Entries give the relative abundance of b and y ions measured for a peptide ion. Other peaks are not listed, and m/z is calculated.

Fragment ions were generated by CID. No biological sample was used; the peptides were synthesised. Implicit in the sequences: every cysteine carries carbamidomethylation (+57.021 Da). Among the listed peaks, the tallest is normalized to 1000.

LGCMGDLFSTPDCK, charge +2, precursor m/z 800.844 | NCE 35
307.14; 220 y2 | 331.14; 110 b3 | 422.17; 40 y3 | 462.18; 30 b4 |
484.23; 20 y8^2 | 519.21; 1000 b5 | 620.27; 300 y5 | 634.23; 120 b6 |
707.30; 600 y6 | 715.79; 280 y12^2 | 744.30; 110 y13^2 | 747.32; 180 b7 |
854.37; 490 y7 | 894.38; 310 b8 | 967.46; 210 y8 | 981.42; 150 b9 |
1082.46; 440 b10 | 1139.50; 420 y10 | 1270.54; 200 y11 | 1294.54; 190 b12 |
1454.57; 30 b13 | 1487.60; 10 y13

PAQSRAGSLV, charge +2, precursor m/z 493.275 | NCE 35
169.10; 170 b2 | 231.17; 90 y2 | 297.16; 240 b3 | 306.17; 20 b6^2 |
318.20; 20 y3 | 334.68; 40 b7^2 | 375.22; 10 y4 | 378.19; 240 b8^2 |
384.19; 30 b4 | 409.23; 100 y8^2 | 434.74; 1000 b9^2 | 444.75; 30 y9^2 |
446.26; 70 y5 | 540.29; 240 b5 | 602.36; 90 y6 | 611.33; 110 b6 |
668.35; 110 b7 | 689.39; 440 y7 | 755.38; 290 b8 | 817.45; 750 y8 |
868.46; 160 b9 | 888.49; 190 y9

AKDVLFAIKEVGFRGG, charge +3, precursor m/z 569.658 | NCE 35
200.14; 30 b2 | 315.17; 20 b3 | 414.23; 20 b4 | 425.23; 40 y8^2 |
436.23; 20 y4 | 481.77; 20 y9^2 | 493.25; 120 y5 | 493.81; 60 b9^2 |
517.29; 40 y10^2 | 527.32; 30 b5 | 558.33; 100 b10^2 | 590.83; 90 y11^2 |
592.32; 80 y6 | 607.86; 50 b11^2 | 647.37; 140 y12^2 | 674.39; 20 b6 |
696.90; 150 y13^2 | 721.36; 120 y7 | 745.42; 40 b7 | 754.42; 1000 y14^2 |
787.96; 10 b14^2 | 818.46; 20 y15^2 | 849.46; 30 y8 | 858.51; 50 b8 |
962.54; 10 y9

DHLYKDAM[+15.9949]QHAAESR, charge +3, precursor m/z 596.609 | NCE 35
253.09; 377 b2 | 262.15; 476 y2 | 329.17; 16 b5^2 | 335.67; 66 y6^2 |
366.18; 262 b3 | 391.19; 82 y3 | 399.70; 33 y7^2 | 422.20; 16 b7^2 |
462.23; 180 y4 | 473.21; 33 y8^2 | 495.72; 33 b8^2 | 508.73; 607 y9^2 |
529.24; 82 b4 | 533.27; 246 y5 | 559.75; 115 b9^2 | 566.25; 262 y10^2 |
628.28; 131 b10^2 | 630.29; 246 y11^2 | 657.34; 49 b5 | 663.80; 148 b11^2 |
670.33; 131 y6 | 699.32; 66 b12^2 | 711.83; 951 y12^2 | 763.84; 787 b13^2 |
768.37; 1000 y13^2 | 772.36; 164 b6 | 798.39; 66 y7 | 807.35; 33 b14^2 |
843.40; 33 b7 | 990.43; 33 b8

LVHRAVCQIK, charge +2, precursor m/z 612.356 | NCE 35
213.16; 10 b2 | 260.20; 70 y2 | 289.18; 50 b5^2 | 338.72; 30 b6^2 |
350.22; 50 b3 | 388.26; 40 y3 | 418.73; 130 b7^2 | 437.75; 190 y7^2 |
482.76; 1000 b8^2 | 506.32; 560 b4 | 539.30; 440 b9^2 | 548.29; 300 y4 |
555.81; 110 y9^2 | 577.36; 80 b5 | 647.35; 50 y5 | 676.43; 390 b6 |
718.39; 100 y6 | 836.46; 110 b7 | 874.49; 80 y7 | 964.51; 390 b8 |
1011.55; 90 y8 | 1077.60; 330 b9

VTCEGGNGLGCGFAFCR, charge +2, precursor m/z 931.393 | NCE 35
335.15; 130 y2 | 361.15; 19 b3 | 482.22; 315 y3 | 487.70; 19 y8^2 |
490.20; 74 b4 | 544.24; 37 y9^2 | 547.22; 111 b5 | 553.26; 389 y4 |
604.24; 56 b6 | 629.78; 37 y11^2 | 658.29; 37 y12^2 | 686.80; 37 y13^2 |
700.32; 167 y5 | 718.28; 130 b7 | 751.32; 167 y14^2 | 757.35; 407 y6 |
775.30; 93 b8 | 831.33; 407 y15^2 | 881.86; 167 y16^2 | 888.39; 352 b9 |
917.38; 222 y7 | 945.41; 19 b10 | 974.40; 1000 y8 | 1087.48; 241 y9 |
1105.44; 74 b11 | 1144.50; 370 y10 | 1162.46; 37 b12 | 1258.55; 111 y11 |
1309.53; 93 b13 | 1315.57; 130 y12 | 1372.59; 222 y13 | 1380.57; 130 b14 |
1501.63; 56 y14 | 1527.64; 93 b15 | 1687.67; 56 b16

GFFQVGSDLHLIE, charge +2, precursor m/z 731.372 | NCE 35
261.14; 20 y2 | 352.17; 30 b3 | 374.23; 10 y3 | 480.22; 50 b4 |
511.29; 70 y4 | 544.76; 30 b10^2 | 555.79; 40 y10^2 | 579.29; 190 b5 |
601.30; 230 b11^2 | 624.37; 50 y5 | 629.33; 120 y11^2 | 636.31; 60 b6 |
657.85; 1000 b12^2 | 702.86; 20 y12^2 | 723.35; 40 b7 | 739.40; 30 y6 |
826.43; 80 y7 | 838.37; 20 b8 | 883.45; 450 y8 | 951.46; 50 b9 |
982.52; 140 y9 | 1088.52; 40 b10 | 1110.58; 40 y10 | 1201.60; 130 b11 |
1314.68; 80 b12

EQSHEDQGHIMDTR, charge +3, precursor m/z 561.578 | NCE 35
258.11; 18 b2 | 276.17; 965 y2 | 386.69; 35 y6^2 | 415.20; 18 y7^2 |
479.23; 175 y8^2 | 522.23; 105 y4 | 524.71; 70 b9^2 | 536.75; 53 y9^2 |
581.25; 53 b10^2 | 601.27; 35 y10^2 | 635.32; 70 y5 | 669.80; 53 y11^2 |
704.28; 1000 b12^2 | 713.31; 193 y12^2 | 726.27; 70 b6

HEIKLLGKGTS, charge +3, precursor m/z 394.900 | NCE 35
196.61; 30 y4^2 | 207.10; 20 y2 | 225.12; 10 y5^2 | 254.65; 60 b4^2 |
267.11; 330 b2 | 281.66; 140 y6^2 | 311.19; 780 b5^2 | 338.21; 230 y7^2 |
367.73; 290 b6^2 | 380.19; 330 b3 | 402.25; 10 y8^2 | 449.24; 1000 y5 |
458.79; 140 y9^2 | 460.29; 80 b8^2 | 488.80; 60 b9^2 | 508.29; 400 b4 |
523.32; 160 y10^2 | 539.32; 300 b10^2 | 562.32; 630 y6 | 621.37; 60 b5 |
675.40; 130 y7

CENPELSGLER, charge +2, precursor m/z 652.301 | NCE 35
290.08; 340 b2 | 304.16; 50 y2 | 404.12; 410 b3 | 417.25; 30 y3 |
450.74; 60 y8^2 | 474.27; 180 y4 | 501.18; 10 b4 | 507.76; 150 y9^2 |
561.30; 370 y5 | 630.22; 210 b5 | 674.38; 110 y6 | 743.30; 180 b6 |
803.43; 50 y7 | 830.33; 80 b7 | 900.48; 1000 y8 | 1000.44; 40 b9 |
1014.52; 440 y9 | 1129.48; 30 b10

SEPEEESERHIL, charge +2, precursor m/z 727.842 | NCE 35
382.24; 20 y3 | 506.76; 30 y8^2 | 538.35; 50 y4 | 571.28; 10 y9^2 |
572.22; 10 b5 | 605.75; 240 b10^2 | 619.80; 1000 y10^2 | 662.29; 400 b11^2 |
667.39; 20 y5 | 684.33; 30 y11^2 | 701.26; 60 b6 | 754.42; 30 y6 |
883.46; 30 y7 | 917.34; 10 b8 | 1012.51; 30 y8 | 1073.44; 50 b9 |
1210.50; 50 b10 | 1238.60; 40 y10

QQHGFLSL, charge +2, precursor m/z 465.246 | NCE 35
132.10; 25 y1 | 219.13; 1000 y2 | 332.22; 125 y3 | 356.18; 100 b6^2 |
394.18; 75 b3 | 399.70; 550 b7^2 | 401.22; 25 y7^2 | 598.27; 200 b5 |
673.37; 25 y6 | 711.36; 900 b6 | 798.39; 150 b7

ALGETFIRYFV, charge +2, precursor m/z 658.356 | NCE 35
242.15; 20 b3 | 265.15; 90 y2 | 371.19; 60 b4 | 428.22; 70 y3 |
444.75; 40 b8^2 | 472.24; 50 b5 | 473.26; 20 y7^2 | 526.28; 200 b9^2 |
566.30; 70 y9^2 | 584.32; 390 y4 | 599.82; 1000 b10^2 | 619.31; 100 b6 |
622.84; 20 y10^2 | 697.40; 220 y5 | 732.39; 140 b7 | 844.47; 190 y6 |
888.49; 260 b8 | 945.52; 200 y7 | 1051.56; 290 b9 | 1074.56; 50 y8 |
1131.58; 140 y9 | 1198.63; 50 b10